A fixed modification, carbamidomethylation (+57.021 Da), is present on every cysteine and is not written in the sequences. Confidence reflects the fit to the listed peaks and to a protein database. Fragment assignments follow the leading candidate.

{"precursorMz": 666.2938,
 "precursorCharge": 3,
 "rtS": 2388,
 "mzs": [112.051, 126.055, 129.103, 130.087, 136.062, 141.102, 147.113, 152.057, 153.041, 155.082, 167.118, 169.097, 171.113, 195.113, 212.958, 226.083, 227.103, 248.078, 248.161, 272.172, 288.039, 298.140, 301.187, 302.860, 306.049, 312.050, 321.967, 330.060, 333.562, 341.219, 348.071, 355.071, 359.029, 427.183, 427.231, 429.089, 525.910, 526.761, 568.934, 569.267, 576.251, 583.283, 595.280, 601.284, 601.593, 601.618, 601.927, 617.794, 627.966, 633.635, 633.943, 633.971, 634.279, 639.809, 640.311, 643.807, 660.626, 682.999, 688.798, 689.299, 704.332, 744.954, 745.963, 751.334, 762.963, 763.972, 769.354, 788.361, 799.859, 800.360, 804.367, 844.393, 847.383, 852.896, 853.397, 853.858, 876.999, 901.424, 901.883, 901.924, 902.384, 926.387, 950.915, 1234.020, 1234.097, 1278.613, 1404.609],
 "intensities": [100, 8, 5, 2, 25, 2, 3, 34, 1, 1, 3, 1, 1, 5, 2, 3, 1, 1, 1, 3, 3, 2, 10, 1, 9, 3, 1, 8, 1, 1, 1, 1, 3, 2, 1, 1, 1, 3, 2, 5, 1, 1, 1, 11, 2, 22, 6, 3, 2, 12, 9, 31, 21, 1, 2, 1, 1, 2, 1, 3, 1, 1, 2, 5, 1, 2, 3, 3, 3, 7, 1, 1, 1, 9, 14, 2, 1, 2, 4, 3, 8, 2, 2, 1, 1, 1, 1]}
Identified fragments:
y1: 147.113
y3: 301.187
y13++: 688.798
y17++: 901.883
y17+++: 601.593
y18+++: 633.943
b2: 195.113
b8: 847.383
b12++: 643.807
y1-H2O: 129.103
y1-NH3: 130.087
y4-NH3++: 226.083
y5-H3PO4: 427.231
y11-H3PO4++: 526.761
y13-H3PO4: 1278.613
y13-H3PO4++: 639.809
y14-H3PO4++: 704.332
y16-H3PO4++: 804.367
y17-H3PO4++: 852.896
y18-H3PO4++: 901.424
b16-H3PO4++: 799.859
a2: 167.118
precursor-H3PO4+++: 633.635
y13-H3PO4++ isotope: 640.311
y17-H3PO4++ isotope: 853.397
y18-H3PO4++ isotope: 901.924
y17++ isotope: 902.384
Candidate sequences: {"PPPAEEPEARPDGEGS(+79.97)PGK": "90%"}
Molecular formula: C81H126N23O34P
Calculated mass: 1995.8575 Da
Intensity explained: 23%
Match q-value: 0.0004
Species: Homo sapiens
Precursor neutral mass: 1995.860 Da
Specificity: one end was not made by the enzyme
Order taken from the database: P3-E6, P7-E8, A9-D12, G13-S16, P17-G18

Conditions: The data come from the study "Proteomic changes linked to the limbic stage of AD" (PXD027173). organism=Homo sapiens. Sample details: material: brain tissue, entorhinal cortex; clinical group: Alzheimer's disease (Braak stage III-IV); extract: Fe(III)-IMAC phosphopeptide enrichment. Protease: trypsin. The mass spectrometer used was Q Exactive HF, with HCD as the fragmentation method.